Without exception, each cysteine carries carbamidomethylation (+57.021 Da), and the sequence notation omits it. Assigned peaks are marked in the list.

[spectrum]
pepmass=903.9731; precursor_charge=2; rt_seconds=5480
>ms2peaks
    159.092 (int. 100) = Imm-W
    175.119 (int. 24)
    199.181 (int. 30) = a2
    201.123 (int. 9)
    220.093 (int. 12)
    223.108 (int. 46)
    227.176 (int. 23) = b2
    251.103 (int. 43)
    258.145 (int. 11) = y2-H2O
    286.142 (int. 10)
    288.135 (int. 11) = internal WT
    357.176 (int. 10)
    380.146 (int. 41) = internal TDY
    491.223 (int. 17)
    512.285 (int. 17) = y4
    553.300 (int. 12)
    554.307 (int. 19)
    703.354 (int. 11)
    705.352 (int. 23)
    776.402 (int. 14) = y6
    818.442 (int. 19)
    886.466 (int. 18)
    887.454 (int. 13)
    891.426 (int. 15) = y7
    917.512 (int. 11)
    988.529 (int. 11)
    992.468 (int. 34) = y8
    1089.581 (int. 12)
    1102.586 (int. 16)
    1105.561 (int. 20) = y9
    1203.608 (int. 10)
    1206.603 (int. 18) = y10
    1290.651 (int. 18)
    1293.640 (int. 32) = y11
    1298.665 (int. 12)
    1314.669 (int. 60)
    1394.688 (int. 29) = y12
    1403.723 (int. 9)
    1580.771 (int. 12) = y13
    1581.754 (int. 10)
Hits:
1. ILWTSTLTDYTHVEK	0.99
PTMs: none | Share of listed intensity explained: 47% | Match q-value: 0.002 | Termini: one end was not made by the enzyme

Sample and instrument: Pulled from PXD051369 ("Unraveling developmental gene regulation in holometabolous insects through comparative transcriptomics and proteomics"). Taxonomy: Bombyx mori. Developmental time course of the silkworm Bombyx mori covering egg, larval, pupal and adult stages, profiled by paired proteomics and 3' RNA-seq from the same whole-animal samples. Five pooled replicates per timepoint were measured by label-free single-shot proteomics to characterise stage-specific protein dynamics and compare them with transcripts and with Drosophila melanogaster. Peptides were produced with trypsin as the protease. The spectra come from Orbitrap Exploris 480, and fragmentation was by HCD.